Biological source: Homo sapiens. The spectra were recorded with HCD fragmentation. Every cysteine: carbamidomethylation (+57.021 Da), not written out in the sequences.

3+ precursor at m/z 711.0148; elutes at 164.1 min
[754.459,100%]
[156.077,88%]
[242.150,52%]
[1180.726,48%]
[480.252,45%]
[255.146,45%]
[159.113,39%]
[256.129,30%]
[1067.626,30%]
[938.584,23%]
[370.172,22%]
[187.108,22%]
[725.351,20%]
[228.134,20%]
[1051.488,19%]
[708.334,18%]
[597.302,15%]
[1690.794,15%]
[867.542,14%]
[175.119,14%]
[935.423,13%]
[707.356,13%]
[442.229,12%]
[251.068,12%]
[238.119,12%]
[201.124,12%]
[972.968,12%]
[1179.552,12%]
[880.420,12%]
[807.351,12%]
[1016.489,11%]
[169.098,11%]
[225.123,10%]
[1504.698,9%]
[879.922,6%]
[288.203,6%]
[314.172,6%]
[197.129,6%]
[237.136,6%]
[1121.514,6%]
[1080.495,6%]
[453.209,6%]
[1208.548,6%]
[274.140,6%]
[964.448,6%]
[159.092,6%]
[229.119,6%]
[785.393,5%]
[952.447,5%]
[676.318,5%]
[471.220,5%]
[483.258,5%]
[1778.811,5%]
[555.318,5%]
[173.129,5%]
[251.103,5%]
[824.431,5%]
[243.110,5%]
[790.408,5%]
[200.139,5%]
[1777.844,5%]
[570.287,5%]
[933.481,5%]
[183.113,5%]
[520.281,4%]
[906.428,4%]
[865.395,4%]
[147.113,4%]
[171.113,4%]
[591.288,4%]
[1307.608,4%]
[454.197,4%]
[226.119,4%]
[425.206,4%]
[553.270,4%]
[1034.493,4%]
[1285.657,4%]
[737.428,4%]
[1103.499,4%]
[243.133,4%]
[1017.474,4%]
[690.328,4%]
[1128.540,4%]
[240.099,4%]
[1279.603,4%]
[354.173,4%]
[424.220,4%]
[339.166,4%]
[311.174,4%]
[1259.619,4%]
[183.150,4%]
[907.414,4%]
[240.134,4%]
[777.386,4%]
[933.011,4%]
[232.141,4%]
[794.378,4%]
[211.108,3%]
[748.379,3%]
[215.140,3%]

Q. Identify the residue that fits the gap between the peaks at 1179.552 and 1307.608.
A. The two peaks differ by 128.056; this matches glutamine (Q), residue mass 128.059.

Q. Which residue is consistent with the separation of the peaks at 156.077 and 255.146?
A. For a gap of 99.069, the match is valine (V), with residue mass 99.068.

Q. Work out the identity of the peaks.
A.
156.077: y1
255.146: y2
370.172: y3
483.258: y4
597.302: y5
725.351: y6
824.431: y7
879.922: y14^2
972.968: y16^2
1016.489: y17^2
187.108: b2
274.140: b3
1051.488: b9
1179.552: b10
1307.608: b11
237.136: y2-18
707.356: y6-18
708.334: y6-17
354.173: y6-18^2
748.379: y12-17^2
964.448: y16-17^2
169.098: b2-18
256.129: b3-18
453.209: b8-17^2
159.113: a2
442.229: internal NLDV
471.220: internal QNLD
880.420: y14^2 13C

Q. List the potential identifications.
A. VSSVMDRFEQQVQNLDVH
Estimated confidence: confident, 99%
Competing matches: none found